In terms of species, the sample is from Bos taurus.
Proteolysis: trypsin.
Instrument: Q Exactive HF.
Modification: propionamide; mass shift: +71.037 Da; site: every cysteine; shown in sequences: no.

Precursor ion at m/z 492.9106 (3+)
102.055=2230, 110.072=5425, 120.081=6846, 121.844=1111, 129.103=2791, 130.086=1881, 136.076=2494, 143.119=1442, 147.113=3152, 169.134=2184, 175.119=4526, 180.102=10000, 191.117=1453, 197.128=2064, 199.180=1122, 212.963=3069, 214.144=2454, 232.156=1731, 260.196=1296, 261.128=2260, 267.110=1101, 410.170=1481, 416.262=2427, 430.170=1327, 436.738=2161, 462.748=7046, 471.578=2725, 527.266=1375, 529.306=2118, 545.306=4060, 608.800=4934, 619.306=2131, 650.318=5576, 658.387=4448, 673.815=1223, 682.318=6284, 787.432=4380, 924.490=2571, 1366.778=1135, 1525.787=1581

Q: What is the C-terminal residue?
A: R = arginine.

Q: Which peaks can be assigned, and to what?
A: 102.055 immonium E | 110.072 immonium H | 136.076 immonium Y | 175.119 y1 | 197.128 b2-CH4SO | 261.128 b2 | 267.110 internal-EH | 410.170 b6++ | 416.262 y3 | 430.170 internal-YEH | 462.748 y7++ | 471.578 parent-CH4SO+++ | 527.266 y8++ | 545.306 y4 | 608.800 y9++ | 650.318 y10-CH4SO++ | 658.387 y5 | 682.318 y10++ | 787.432 y6 | 924.490 y7

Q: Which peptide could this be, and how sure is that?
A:
1. LM[Oxidation]YEHELEQLR	99%

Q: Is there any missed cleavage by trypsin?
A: It has none.

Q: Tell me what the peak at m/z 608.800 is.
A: For m/z 608.800, the assignment is y9++: the last 9 residues (YEHELEQLR), charge 2+.

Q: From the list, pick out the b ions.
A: b2 and b6.

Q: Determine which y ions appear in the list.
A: y1, y3, y4, y5, y6, y7, y8, y9 and y10.